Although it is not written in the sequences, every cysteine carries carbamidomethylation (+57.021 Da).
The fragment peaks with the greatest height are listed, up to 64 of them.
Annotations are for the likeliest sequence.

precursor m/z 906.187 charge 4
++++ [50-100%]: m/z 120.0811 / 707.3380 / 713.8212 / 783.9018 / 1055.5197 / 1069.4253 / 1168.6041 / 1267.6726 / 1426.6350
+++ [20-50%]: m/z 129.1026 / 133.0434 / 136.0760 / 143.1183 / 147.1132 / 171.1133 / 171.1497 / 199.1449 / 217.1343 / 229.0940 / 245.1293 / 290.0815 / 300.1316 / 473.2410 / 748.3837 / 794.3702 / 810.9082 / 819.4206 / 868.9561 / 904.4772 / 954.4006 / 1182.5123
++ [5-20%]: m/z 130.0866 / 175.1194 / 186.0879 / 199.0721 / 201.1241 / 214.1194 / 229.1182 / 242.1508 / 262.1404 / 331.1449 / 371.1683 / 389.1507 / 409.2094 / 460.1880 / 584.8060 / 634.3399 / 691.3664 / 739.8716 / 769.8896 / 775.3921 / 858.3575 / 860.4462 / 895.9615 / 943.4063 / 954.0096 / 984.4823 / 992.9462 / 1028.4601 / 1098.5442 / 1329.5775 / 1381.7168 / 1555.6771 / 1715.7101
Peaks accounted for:
mz,ion
783.9018,b15++
1069.4253,y9+
1426.6350,y12+
1168.6041,b11+
707.3380,y6+
713.8212,y12++
1267.6726,b12+
120.0811,Imm-F
1055.5197,b10+
1182.5123,y10+
819.4206,b16++
794.3702,y7+
954.4006,y8+
748.3837,b14++
217.1343,internal PF-CO
171.1497,a2+
133.0434,Imm-C(cam)
290.0815,internal CE
129.1026,y1-H2O+
904.4772,b18++
868.9561,b17++
229.0940,internal NN
473.2410,internal PFLD
245.1293,internal PF
143.1183,internal LG-CO
147.1132,y1+
810.9082,b16-NH3++
199.1449,b2+
300.1316,internal NNA
171.1133,internal LG
262.1404,y2+
242.1508,internal AAV
584.8060,b11++
775.3921,b15-NH3++
943.4063,y16++
984.4823,b9+
1028.4601,y18++
1715.7101,y14+
1329.5775,y11+
634.3399,b12++
954.0096,b19++
1381.7168,b13+
409.2094,y3+
460.1880,internal AVCE
389.1507,internal VCE
1555.6771,y13+
992.9462,y17++
691.3664,b13++
371.1683,internal NNAA
130.0866,y1-NH3+
860.4462,b17-NH3++
1098.5442,b21++
331.1449,internal AVC
229.1182,internal VE
214.1194,internal VN
201.1241,internal SL
895.9615,b18-NH3++
858.3575,y14++
186.0879,internal NA
739.8716,b14-NH3++
Rank 1: VVESLGHFDALVNNAAVAVCEPFLDCSPSNFDK
Estimated probability: 0.99
Not ruled out: none in contention
Elemental formula: C159H241N41O52S2; Theoretical neutral mass: 3620.6916 Da; Matched intensity: 96%; Bond coverage: 23 of 32; Protein match: Ketoreductase domain-containing protein (A0A8R1WJE0); Taxon: Bombyx mori; Precursor neutral mass: 3620.719 Da

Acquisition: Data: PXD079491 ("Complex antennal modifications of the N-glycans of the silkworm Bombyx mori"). Taxon: Bombyx mori. Experimental condition: extract: HILIC glycopeptide enrichment, trypsin in-solution digest. Enzyme used for proteolysis: trypsin. The instrument in this experiment was Q Exactive HF; ions were fragmented by HCD.